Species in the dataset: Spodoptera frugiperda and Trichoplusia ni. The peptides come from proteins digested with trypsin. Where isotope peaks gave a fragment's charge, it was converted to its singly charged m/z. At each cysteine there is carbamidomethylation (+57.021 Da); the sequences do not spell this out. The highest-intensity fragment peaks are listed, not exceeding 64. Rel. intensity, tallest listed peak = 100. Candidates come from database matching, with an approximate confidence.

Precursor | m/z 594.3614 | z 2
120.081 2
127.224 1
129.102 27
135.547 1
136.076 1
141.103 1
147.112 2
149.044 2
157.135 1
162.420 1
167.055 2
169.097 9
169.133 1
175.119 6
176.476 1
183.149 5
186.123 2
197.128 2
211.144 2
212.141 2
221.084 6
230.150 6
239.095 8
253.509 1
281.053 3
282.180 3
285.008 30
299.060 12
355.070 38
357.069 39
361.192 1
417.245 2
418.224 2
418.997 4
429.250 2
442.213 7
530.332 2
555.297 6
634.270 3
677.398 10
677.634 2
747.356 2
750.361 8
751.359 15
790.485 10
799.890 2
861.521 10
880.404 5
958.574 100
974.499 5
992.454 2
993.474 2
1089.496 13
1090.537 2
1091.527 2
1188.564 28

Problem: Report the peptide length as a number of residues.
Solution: 10 residues.

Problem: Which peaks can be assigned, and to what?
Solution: 120.081 [imm(F)], 175.119 [y1], 212.141 [b2-H2O], 230.150 [b2], 282.180 [internal-PAI], 417.245 [y3], 429.250 [internal-PAIF], 530.332 [y4], 677.398 [y5], 790.485 [y6], 861.521 [y7], 958.574 [y8]

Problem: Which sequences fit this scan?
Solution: TKPAIFILER
Confidence: 99%

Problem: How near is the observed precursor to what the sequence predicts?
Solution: The deviation from the calculated m/z of 594.3610 is +0.7 ppm.

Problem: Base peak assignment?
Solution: m/z 958.574 corresponds to y8, i.e. the last 8 residues (PAIFILER), charge 1+.

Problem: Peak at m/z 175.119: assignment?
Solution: The m/z 175.119 peak is y1, meaning the last residue (R), charge 1+.